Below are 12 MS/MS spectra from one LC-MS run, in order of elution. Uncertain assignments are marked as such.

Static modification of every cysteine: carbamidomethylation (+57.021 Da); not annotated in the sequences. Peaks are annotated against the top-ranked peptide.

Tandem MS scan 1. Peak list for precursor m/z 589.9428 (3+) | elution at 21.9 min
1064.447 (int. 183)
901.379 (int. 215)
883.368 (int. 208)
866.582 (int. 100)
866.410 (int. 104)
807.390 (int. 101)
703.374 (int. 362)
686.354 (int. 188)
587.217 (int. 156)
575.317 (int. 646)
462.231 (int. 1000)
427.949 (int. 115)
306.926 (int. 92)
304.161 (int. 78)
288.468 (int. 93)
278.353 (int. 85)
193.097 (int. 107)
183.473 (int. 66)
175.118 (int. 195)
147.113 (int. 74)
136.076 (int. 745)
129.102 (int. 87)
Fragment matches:
y1 +R 175.118
y2 +E 304.161
y4 +SA 462.231
y5 +I 575.317
y6 +Q 703.374
b5 587.217
b9 901.379
b10 +Y 1064.447
y6-NH3 686.354
b9-H2O 883.368
imm. Y 136.076
Peptide: NDYHGVGTGYQISAER at M+1 (prob. 90%)

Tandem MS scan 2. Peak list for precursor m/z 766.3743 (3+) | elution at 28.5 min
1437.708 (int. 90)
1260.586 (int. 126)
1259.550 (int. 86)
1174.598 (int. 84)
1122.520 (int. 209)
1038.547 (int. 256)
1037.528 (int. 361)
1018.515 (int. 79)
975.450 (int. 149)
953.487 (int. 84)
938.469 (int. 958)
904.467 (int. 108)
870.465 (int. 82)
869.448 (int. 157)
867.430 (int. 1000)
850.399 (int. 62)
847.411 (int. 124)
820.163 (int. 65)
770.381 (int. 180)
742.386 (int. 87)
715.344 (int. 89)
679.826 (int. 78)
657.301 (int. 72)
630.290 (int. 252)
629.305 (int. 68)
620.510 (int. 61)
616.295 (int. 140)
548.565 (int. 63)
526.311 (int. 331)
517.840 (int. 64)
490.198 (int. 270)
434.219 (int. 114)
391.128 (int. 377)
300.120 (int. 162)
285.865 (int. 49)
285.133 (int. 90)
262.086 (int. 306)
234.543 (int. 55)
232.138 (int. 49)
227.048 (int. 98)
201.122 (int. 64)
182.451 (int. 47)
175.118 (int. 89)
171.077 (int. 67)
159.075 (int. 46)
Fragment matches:
y1 +R 175.118
y4 +IHT 526.311
y6 +ED 770.381
y7 +P 867.430
y7^2+ 434.219
y8 +A 938.469
y9 +V 1037.528
y10 +H 1174.598
y14^2+ 847.411
y16^2+ +VI 953.487
b2 +TC 262.086
b3 +E 391.128
b4 +V 490.198
b8 975.450
b9 +F 1122.520
b10^2+ +H 630.290
b11^2+ +V 679.826
b12^2+ +A 715.344
y7-NH3 850.399
int. FH 285.133
Peptide: TCEVIKEDFHVAPEDIHTR at M+1 (prob. 99%)

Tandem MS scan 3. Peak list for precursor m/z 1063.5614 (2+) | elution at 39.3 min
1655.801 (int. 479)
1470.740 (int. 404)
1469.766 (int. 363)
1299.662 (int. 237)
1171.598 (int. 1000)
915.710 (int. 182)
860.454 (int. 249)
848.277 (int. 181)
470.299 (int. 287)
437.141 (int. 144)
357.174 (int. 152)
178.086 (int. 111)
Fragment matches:
y8 860.454
y11 +PVD 1171.598
y12 +Q 1299.662
y14 +GL 1469.766
b4 470.299
Peptide: DLKIDAGLQPVDEDTVVAAR at M+1 (prob. 90%)

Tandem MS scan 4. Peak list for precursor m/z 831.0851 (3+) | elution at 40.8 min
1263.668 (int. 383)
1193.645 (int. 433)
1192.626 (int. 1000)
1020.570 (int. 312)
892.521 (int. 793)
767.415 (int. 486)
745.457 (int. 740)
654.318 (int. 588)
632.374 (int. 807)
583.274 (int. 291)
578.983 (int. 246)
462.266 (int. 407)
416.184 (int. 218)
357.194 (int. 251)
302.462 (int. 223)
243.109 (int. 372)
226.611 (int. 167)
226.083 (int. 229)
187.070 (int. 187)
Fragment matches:
y4 462.266
y6 +GI 632.374
y7 +L 745.457
y8 +F 892.521
y9 +Q 1020.570
y11 +N(deam)G 1192.626
y12 +A 1263.668
b6 583.274
b7 +A 654.318
b8 +I 767.415
int. AN(deam) 187.070
Peptide: TGHSTVAITSDGTAN(deam)GQFLGIVTSR (prob. 90%)

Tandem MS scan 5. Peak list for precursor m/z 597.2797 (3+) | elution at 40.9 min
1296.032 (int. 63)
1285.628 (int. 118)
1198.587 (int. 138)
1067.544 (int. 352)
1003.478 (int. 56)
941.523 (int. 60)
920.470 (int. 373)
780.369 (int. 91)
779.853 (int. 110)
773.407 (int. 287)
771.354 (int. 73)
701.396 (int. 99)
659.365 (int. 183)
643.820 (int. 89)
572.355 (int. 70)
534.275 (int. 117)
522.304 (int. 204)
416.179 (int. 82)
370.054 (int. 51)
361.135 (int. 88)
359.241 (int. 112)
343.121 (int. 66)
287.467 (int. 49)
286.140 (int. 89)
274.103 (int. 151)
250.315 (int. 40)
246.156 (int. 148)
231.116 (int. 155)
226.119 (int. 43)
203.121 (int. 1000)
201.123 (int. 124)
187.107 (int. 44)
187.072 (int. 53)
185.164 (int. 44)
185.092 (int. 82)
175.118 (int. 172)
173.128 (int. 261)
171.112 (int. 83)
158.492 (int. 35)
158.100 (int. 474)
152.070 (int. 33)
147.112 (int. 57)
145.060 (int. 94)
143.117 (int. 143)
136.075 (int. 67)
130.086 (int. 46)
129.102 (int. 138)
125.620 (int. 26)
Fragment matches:
y1 +R 175.118
y2 +A 246.156
y3 +I 359.241
y4 +Y 522.304
y5 +H 659.365
y6 +N 773.407
y7 +F 920.470
y8 +F 1067.544
y8^2+ 534.275
y9 +M 1198.587
y10 +S 1285.628
y13^2+ +SGE 779.853
b2 +MV 231.116
y13-NH3^2+ 771.354
a2 203.121
int. SG 145.060
int. GE 187.072
int. VS 187.107
int. SGE 274.103
int. SGES 361.135
imm. Y 136.075
Peptide: MVSGESMFFNHYIAR at M+1 (prob. 99%)

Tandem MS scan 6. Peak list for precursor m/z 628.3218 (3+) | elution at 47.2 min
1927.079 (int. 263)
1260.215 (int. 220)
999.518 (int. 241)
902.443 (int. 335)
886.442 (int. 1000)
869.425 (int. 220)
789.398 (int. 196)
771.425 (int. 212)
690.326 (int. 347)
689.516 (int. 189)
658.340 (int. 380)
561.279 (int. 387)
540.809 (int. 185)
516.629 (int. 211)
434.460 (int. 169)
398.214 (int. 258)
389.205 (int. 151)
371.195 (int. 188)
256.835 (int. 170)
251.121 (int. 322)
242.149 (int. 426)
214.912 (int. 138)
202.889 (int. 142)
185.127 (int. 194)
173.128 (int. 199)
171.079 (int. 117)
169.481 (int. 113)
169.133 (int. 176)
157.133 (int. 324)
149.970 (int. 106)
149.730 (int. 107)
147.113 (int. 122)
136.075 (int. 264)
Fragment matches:
y1 +K 147.113
y4 +GGH 398.214
y5 +Y 561.279
y6 +E 690.326
y7 +V 789.398
y8 +P 886.442
y9 +I 999.518
y8-NH3 869.425
int. ISST 389.205
imm. Y 136.075
Peptide: M(ox)FSISSTIIPVEYGGHK at M+1 (prob. 90%)

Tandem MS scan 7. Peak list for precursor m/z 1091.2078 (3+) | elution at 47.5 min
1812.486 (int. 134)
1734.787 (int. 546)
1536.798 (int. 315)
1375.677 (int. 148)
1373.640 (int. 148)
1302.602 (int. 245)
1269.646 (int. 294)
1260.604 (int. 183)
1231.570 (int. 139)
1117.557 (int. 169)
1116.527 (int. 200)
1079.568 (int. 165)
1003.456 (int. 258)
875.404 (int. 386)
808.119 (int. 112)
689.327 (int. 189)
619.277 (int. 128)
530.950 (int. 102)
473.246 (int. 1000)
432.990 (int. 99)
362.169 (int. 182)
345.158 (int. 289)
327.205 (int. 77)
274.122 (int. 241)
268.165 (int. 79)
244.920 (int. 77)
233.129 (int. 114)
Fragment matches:
y4 473.246
y6 +TD 689.327
y7 +W 875.404
y8 +Q 1003.456
y9 +L 1116.527
y10 +D 1231.570
y11 +A 1302.602
y12 +A 1373.640
y15 +PYT 1734.787
b3 +MAA 274.122
b4 +A 345.158
b13 1269.646
b16 +PAV 1536.798
int. PAV 268.165
int. TKP 327.205
int. PYT 362.169
Peptide: MAAAIGADTKPIEPAVPYTAADLQWTDPNSR at M+1 (prob. 90%)

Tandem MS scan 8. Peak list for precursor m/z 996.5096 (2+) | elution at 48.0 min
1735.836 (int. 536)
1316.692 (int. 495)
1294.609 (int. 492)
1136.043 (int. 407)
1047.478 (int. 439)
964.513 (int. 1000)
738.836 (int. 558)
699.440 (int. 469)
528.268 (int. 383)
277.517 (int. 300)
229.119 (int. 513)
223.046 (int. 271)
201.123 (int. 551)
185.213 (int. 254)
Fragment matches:
y6 699.440
b2 +DI 229.119
b5 +LDA 528.268
a2 201.123
Peptide: DILDAM(ox)EKDSGTPLQTLK at M+1 (prob. 90%)

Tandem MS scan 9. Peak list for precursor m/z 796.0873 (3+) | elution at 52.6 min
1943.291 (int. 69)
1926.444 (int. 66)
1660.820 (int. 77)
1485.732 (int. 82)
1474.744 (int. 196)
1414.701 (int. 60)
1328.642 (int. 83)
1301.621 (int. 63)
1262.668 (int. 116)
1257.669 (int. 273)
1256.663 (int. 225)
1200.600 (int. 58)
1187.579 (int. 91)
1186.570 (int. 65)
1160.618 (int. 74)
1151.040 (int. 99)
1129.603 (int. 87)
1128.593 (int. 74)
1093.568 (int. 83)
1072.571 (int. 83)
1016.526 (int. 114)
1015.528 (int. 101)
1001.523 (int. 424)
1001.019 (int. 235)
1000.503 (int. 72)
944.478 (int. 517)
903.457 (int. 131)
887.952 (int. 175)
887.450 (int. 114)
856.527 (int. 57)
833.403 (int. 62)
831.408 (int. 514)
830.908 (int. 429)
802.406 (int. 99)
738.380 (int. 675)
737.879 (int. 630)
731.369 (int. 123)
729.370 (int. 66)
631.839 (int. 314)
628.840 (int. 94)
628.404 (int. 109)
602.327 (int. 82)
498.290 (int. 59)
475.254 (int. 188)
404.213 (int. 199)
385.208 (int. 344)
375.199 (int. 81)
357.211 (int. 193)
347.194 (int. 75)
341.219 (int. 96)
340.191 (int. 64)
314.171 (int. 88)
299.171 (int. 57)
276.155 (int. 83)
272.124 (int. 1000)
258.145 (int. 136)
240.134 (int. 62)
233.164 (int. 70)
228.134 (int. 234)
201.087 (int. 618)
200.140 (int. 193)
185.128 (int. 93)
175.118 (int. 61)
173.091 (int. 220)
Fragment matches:
y2 +EK 276.155
y3 +A 347.194
y4 +G 404.213
y5 +A 475.254
y11 1262.668
y11^2+ 631.839
y13 +PD 1474.744
y13^2+ 737.879
y15 +AD 1660.820
y15^2+ 830.908
y16^2+ +I 887.450
y17^2+ +N 944.478
y18^2+ +I 1001.019
b2 +AE 201.087
b3 +A 272.124
b4 +L 385.208
b5 +I 498.290
y2-H2O 258.145
y13-NH3^2+ 729.370
a2 173.091
a4 357.211
int. AL 185.128
int. IN-CO 200.140
int. IN 228.134
int. NIA 299.171
int. EAL 314.171
int. LIN 341.219
y13^2+ isotope 738.380
y15^2+ isotope 831.408
y16^2+ isotope 887.952
y18^2+ isotope 1001.523
Peptide: AEALINIADPDFREELIAGAEK at M+1 (prob. 99%)

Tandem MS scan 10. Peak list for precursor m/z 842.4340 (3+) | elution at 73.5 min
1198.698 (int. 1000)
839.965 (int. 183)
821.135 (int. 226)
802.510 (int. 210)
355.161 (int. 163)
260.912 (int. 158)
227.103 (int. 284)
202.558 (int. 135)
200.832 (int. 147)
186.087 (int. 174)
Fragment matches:
y8 802.510
y12 1198.698
int. GQ 186.087
int. PE 227.103
Peptide: M(ox)YESTDATGQLLPEVAGLLGLTTK at M+1 (prob. 60%)

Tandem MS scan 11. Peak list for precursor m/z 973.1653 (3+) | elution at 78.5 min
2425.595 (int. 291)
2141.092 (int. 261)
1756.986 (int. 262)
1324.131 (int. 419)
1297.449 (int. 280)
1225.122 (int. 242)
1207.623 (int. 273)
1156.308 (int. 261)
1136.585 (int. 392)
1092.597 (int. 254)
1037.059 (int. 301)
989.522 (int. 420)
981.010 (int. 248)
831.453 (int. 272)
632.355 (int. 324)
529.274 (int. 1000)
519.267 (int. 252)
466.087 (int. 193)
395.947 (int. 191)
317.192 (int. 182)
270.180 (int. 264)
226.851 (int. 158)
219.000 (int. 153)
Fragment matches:
y3 +AAR 317.192
y5 +PD 529.274
b3 +GLV 270.180
b21^2+ 1136.585
Peptide: GLVEADMQIIADAFEDALIKKDPDAAR at M+2 (prob. 40%) or GLVEADMQ(deam)IIADAFEDALIKKDPDAAR at M+1 (prob. 15%)

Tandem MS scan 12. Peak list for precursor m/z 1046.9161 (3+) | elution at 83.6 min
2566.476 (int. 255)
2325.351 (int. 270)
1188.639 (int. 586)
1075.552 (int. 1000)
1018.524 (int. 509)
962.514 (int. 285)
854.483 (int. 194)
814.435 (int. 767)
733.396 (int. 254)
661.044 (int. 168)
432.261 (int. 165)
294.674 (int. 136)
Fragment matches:
y4 432.261
y8 814.435
y10 +GF 1018.524
y11 +G 1075.552
y12 +I 1188.639
b9 854.483
Peptide: LLATGDLGIGNTTPSAAILAVIGGFPVADVTGR at M+1 (prob. 60%)

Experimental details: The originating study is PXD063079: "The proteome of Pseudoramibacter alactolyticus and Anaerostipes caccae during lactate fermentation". Species listed for the study: Anaerostipes caccae and Pseudoramibacter alactolyticus. Proteolytic enzyme: trypsin. MS2 spectra: HCD, acquired on Q Exactive.